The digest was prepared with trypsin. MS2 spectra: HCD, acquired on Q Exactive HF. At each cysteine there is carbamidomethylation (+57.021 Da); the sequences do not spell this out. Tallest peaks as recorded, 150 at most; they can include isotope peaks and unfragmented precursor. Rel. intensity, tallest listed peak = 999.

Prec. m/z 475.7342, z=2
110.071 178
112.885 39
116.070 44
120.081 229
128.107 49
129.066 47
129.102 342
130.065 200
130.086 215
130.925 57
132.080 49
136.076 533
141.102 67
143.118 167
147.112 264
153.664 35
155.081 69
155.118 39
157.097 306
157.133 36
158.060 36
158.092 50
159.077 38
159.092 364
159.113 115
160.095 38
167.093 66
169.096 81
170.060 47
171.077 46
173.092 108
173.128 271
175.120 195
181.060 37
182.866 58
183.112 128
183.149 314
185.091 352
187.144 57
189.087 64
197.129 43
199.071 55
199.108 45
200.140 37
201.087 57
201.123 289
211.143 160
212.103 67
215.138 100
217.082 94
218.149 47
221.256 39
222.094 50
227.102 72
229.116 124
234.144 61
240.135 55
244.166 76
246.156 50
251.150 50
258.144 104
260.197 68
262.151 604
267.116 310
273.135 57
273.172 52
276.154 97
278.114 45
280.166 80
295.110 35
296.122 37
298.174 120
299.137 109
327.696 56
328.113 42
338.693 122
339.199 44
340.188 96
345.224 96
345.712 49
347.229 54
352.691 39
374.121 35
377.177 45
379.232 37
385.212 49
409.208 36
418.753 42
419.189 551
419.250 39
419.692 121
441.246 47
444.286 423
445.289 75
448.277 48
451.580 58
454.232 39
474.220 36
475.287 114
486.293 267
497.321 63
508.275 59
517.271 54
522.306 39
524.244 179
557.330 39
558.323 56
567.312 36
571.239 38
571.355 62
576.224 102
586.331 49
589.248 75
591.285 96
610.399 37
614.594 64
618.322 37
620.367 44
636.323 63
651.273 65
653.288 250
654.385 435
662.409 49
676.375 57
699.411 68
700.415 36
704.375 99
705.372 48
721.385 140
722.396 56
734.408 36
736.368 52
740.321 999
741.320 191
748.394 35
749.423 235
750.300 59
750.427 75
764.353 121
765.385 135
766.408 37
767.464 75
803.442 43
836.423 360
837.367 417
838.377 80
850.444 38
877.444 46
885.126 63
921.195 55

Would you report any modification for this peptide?
None.

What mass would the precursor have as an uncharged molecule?
949.454 Da = 2 × (m/z − 1.00728).

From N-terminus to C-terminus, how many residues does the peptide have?
Residue count: 8.

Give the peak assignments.
175.12,y1 +R
262.15,y2 +S
377.18,y3 +D
524.24,y4 +F
653.29,y5 +E
740.32,y6 +S
837.37,y7 +P
419.19,y7 2+
211.14,b2 +LP
298.17,b3 +S
158.09,y1-NH3
280.17,b3-H2O
409.21,b4-H2O
183.15,a2
576.22,internal PSEFD
120.08,imm. F
419.69,y7 2+ iso1
741.32,y6 iso1
838.38,y7 iso1

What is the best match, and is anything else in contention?
LPSEFDSR
Match probability: 99%